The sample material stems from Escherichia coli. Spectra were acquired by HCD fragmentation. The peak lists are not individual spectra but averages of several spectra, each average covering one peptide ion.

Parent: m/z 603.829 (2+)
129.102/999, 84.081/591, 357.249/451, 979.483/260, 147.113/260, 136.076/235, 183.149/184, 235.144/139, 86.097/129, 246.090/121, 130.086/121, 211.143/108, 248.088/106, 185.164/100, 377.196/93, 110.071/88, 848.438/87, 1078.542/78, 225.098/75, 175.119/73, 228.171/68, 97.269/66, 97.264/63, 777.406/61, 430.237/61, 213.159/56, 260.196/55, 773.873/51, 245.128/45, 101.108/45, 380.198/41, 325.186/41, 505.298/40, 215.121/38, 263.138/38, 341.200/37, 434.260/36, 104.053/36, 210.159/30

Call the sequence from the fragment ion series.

Precursor m/z 603.829, charge 2+, neutral mass 1205.643 Da.

y ladder, starting at 19.018 for water plus a proton, read from the C-terminus:
y1 147.113: +128.095 = K
y2 260.196: +113.083 = L/I
y4 434.260: +174.064 = perhaps A + C, or S + S (order unknown)
y5 505.298: +71.038 = A
y 777.406: +272.108 = a gap of unknown composition
y 848.438: +71.032 = A
y 979.483: +131.045 = M
y 1078.542: +99.059 = V
MH+ exceeds the last y ion by 128.11, corresponding to K

b series | from N-terminus | start H+ (1.007):
b2 228.171: +227.164 = perhaps K + V (order unknown)
b4 430.237: +202.066 = perhaps A + M, or C + V, or D + S (order unknown)

Sequence with mass gaps: KVMA[272.108]A[174.064]LK. I and L are not distinguished.

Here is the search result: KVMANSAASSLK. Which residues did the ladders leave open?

- NSA: calculated 272.112, observed 272.108
- SS: calculated 174.064, observed 174.064
The whole peptide comes to 1205.644 Da, against 1205.643 measured.

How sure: 99%
Ions assigned: {"y1+ +K": 147.113, "y2+ +L": 260.196, "y4+ +SS": 434.260, "y5+ +A": 505.298, "y8+ +NSA": 777.406, "y9+ +A": 848.438, "y10+ +M": 979.483, "y11+ +V": 1078.542, "b2+ +KV": 228.171, "b4+ +MA": 430.237, "y1-H2O+": 129.102, "y1-NH3+": 130.086, "y8-H2O++": 380.198, "b2-H2O+": 210.159, "b2-NH3+": 211.143, "b3-H2O+": 341.200, "a1+": 101.108, "Imm-K-NH3": 84.081, "Imm-L/I": 86.097, "Imm-M": 104.053}